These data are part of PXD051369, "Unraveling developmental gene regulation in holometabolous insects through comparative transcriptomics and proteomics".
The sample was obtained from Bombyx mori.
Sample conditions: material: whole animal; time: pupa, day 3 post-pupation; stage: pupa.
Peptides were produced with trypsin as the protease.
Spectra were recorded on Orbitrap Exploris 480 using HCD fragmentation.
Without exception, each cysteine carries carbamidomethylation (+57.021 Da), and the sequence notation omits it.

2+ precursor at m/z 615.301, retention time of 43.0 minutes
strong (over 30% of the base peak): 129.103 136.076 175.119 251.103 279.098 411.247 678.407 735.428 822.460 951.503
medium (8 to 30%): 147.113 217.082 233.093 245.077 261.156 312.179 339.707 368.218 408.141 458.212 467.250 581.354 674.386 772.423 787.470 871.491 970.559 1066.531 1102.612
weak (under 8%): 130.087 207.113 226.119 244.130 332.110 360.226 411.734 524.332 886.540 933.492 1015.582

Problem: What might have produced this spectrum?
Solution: YDESGPGIVHR
Match confidence: 99%

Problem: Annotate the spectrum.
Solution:
mz,ion
136.076,Y immonium
175.119,y1
217.082,int(ES)
245.077,int(DE)
251.103,a2
279.098,b2
312.179,y2
332.110,int(DES)
339.707,y6++
368.218,y7++
408.141,b3
411.247,y3
411.734,y8++
467.250,y9-H2O++
524.332,y4
581.354,y5
678.407,y6
735.428,y7
822.460,y8
933.492,y9-H2O
951.503,y9
1066.531,y10

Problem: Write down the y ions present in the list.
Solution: y1, y2, y3, y4, y5, y6, y7, y8, y9 and y10.

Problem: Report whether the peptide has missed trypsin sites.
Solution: There are none.